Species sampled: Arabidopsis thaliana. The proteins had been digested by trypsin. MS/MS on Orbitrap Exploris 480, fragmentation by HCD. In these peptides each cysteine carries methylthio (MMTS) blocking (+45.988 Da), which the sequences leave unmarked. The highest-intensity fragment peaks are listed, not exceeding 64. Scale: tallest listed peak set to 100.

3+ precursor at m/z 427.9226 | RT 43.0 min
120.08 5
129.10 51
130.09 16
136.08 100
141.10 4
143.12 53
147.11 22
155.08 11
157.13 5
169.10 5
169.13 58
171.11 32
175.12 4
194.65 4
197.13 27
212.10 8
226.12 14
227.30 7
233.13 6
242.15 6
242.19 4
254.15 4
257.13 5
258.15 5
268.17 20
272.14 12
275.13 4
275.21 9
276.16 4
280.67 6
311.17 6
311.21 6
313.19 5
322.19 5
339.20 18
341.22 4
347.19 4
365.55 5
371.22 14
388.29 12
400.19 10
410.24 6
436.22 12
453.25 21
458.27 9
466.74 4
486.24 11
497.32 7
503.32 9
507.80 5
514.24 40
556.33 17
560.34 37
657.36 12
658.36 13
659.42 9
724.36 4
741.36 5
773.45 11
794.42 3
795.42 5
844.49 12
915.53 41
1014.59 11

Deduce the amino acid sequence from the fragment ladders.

Since the precursor at m/z 427.9226 has charge 3+, its neutral mass is 1280.746 Da.

Stepping through the y ions from the C-terminus, beginning from water plus a proton (19.018):
y1 147.11: +128.09 = K
y2 275.21: +128.10 = K
y3 388.29: +113.08 = L/I
y4 503.32: +115.03 = D
y5 560.34: +57.02 = G
y7 773.45: +213.11 = a gap that could be G + R, or N + V
y8 844.49: +71.04 = A
y9 915.53: +71.04 = A
y10 1014.59: +99.06 = V
Taking the last y ion from MH+ leaves 267.16 = a stretch of undetermined residues

b ions in order from the N-terminus, measured from a proton (1.007):
b2 171.11: +170.10 = a gap that could be A + V, or G + L/I
b3 268.17: +97.06 = P

That gives [170.10]PVAA[213.11]GDLKK; these steps do not settle the rest. Each L may be isoleucine.

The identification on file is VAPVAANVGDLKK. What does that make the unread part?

The gap of 170.10 is VA, calculated 170.106.
The gap of 213.11 is NV, calculated 213.111.
Its calculated mass is 1280.745 Da, and the precursor gives 1280.746.

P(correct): 0.99
Labelled peaks:
- a2, 143.12
- y1-H2O, 129.10
- y9, 915.53
- y5, 560.34
- b2, 171.11
- y1, 147.11
- internal PVAAN, 453.25
- b3, 268.17
- internal APVA, 339.20
- y11++, 556.33
- y1-NH3, 130.09
- y11+++, 371.22
- y8, 844.49
- y3, 388.29
- y10, 1014.59
- y7, 773.45
- y2, 275.21
- y9++, 458.27
- y4, 503.32
- internal VAA, 242.15
- y5++, 280.67
- y10++, 507.80
- internal AAN, 257.13
- y3++, 194.65